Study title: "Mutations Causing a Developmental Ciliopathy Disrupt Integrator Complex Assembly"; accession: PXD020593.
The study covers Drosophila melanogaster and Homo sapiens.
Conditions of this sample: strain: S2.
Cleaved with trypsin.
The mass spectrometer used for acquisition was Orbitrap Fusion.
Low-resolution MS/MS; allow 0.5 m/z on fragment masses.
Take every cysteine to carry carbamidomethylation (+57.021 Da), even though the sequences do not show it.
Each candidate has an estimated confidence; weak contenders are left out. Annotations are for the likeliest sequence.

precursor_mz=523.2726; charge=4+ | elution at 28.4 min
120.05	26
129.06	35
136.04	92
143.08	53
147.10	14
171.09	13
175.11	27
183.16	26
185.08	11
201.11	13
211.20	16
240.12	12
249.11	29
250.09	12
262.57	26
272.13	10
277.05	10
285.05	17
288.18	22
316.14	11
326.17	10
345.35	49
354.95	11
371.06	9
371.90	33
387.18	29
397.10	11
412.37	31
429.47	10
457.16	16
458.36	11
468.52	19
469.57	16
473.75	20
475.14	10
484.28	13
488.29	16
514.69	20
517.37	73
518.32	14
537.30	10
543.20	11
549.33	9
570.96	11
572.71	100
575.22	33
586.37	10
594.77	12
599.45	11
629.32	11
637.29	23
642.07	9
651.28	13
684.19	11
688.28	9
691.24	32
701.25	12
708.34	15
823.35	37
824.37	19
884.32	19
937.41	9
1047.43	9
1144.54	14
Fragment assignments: 175.11 [y1], 288.18 [y2], 387.18 [y3], 262.57 [y4²⁺], 637.29 [y5], 708.34 [y6], 354.95 [y6²⁺], 823.35 [y7], 412.37 [y7²⁺], 517.37 [y9²⁺], 345.35 [y9³⁺], 277.05 [b2], 543.20 [b4], 272.13 [b4²⁺], 249.11 [a2], 136.04 [imm(Y)], 824.37 [y7 iso1]
Possible peptides:
#1 YLEHLDDGNPLDALHVLR (99%)
PTMs: none
Backbone bonds with an ion: 10 of 17
Protein match: WD repeat-containing protein 26 homolog (CG7611, Q7K0L4)
Position in protein: 179-196
Precursor neutral mass: 2089.061 Da
Residues the ladder does not order: Y1-L2, E3-H4, L5-N9, P10-L11